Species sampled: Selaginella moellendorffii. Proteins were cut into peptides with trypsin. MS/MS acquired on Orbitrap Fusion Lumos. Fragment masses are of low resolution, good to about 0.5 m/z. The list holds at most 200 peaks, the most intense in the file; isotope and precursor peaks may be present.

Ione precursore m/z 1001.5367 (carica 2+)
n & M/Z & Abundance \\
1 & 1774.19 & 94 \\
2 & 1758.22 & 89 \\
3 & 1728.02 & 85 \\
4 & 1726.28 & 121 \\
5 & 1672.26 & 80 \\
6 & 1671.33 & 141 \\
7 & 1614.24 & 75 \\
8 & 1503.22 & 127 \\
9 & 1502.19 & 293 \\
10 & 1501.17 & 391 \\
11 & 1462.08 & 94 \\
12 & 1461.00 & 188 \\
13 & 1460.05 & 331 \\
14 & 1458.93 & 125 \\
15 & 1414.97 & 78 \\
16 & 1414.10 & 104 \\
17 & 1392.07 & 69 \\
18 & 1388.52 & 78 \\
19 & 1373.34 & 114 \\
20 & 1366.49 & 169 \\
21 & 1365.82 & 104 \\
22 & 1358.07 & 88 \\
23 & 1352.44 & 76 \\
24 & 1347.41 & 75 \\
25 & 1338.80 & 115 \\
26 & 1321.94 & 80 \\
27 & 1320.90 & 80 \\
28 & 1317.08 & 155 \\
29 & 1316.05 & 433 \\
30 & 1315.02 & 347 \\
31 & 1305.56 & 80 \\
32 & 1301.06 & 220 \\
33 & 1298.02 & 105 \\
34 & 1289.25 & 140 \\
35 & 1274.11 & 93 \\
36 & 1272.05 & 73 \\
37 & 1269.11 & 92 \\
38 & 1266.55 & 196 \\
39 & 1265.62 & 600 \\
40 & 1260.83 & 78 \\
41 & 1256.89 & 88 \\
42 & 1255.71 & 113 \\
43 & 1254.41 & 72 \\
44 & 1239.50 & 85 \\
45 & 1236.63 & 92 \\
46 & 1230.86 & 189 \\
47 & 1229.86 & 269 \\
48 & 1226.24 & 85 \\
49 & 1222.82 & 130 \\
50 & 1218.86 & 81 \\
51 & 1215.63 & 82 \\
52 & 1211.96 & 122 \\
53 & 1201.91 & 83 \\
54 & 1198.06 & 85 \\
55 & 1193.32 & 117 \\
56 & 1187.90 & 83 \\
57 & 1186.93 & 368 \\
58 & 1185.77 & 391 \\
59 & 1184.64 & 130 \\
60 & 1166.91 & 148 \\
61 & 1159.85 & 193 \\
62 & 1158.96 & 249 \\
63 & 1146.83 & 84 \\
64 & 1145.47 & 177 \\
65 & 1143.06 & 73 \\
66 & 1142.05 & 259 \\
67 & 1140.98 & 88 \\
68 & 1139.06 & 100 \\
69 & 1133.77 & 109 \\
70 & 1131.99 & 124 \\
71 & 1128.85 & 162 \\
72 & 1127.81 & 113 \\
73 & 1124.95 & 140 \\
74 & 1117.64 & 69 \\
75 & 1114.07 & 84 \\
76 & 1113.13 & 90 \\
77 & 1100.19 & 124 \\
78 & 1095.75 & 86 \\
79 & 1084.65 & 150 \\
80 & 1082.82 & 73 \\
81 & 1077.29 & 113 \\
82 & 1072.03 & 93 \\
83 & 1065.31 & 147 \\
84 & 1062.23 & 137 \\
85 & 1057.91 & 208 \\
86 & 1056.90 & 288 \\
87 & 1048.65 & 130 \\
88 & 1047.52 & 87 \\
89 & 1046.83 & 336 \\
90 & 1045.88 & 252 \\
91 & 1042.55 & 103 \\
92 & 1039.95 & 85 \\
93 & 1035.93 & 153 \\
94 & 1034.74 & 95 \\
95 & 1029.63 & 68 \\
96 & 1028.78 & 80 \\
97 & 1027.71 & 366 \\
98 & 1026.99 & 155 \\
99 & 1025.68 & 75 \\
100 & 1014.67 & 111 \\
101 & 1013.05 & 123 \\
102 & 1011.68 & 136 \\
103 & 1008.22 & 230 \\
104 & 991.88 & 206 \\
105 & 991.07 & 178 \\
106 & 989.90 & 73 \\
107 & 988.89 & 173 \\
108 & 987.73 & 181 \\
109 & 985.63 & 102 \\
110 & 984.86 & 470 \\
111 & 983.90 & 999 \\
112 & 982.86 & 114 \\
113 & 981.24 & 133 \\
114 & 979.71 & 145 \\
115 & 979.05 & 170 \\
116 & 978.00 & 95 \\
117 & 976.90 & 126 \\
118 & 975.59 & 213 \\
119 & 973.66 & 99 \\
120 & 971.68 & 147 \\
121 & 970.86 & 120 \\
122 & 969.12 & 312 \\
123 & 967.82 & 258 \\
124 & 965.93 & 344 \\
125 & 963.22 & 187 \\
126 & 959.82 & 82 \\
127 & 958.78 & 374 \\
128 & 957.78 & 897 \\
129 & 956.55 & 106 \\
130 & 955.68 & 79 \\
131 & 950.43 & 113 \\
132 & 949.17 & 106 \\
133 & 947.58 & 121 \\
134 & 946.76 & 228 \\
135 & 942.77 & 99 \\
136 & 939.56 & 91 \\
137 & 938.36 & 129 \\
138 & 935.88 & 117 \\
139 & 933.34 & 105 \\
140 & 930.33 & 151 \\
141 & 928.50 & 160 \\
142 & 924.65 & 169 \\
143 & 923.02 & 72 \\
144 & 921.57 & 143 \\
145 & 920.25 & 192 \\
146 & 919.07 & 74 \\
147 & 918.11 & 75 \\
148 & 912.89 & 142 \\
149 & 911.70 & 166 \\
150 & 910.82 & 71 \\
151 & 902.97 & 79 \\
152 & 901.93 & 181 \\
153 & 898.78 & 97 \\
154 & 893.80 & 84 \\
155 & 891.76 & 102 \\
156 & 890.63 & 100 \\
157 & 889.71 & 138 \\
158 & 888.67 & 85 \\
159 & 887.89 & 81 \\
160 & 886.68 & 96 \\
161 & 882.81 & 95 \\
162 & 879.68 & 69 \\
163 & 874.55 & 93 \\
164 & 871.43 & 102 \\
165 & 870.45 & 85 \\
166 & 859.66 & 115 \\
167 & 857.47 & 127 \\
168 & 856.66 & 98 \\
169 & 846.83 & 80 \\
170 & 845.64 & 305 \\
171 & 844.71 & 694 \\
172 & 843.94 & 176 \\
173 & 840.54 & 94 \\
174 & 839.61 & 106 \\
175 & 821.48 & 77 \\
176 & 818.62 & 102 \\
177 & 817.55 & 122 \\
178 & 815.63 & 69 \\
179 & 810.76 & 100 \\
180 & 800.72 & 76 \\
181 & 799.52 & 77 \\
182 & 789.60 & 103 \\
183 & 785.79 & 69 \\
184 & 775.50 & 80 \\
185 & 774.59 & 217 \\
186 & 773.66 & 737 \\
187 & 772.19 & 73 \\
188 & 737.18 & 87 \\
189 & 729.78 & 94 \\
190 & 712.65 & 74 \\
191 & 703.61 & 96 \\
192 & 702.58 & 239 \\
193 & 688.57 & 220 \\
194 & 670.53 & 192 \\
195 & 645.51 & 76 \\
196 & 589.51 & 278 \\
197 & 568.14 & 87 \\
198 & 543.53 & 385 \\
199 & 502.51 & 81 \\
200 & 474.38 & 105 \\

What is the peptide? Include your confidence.
FPSGLWEEVLAALSVVER (99%)

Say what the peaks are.
y_5	589.51
y_6 +L	702.58
y_7 +A	773.66
y_8 +A	844.71
y_9 +L	957.78
y_10 +V	1056.90
y_11 +E	1185.77
y_12 +E	1315.02
y_14 +LW	1614.24
y_16 +SG	1758.22
y_16^2	879.68
b_6	688.57
b_7 +E	817.55
b_11	1229.86
b_6-H2O	670.53
b_7-H2O	799.52
b_9-H2O	1027.71
a_7	789.60
b_5 or y_4	502.51
y_13 or b_14	1501.17
y_6 13C	703.61
y_7 13C	774.59
y_8 13C	845.64
y_9 13C	958.78
b_9-H2O 13C	1028.78
y_10 13C	1057.91
y_11 13C	1186.93
b_11 13C	1230.86

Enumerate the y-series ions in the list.
y5, y6, y7, y8, y9, y10, y11, y12, y14 and y16.

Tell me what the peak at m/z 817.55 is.
At m/z 817.55: b_7, corresponding to the first 7 residues (FPSGLWE), charge 1+.

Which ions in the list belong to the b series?
b6, b7 and b11.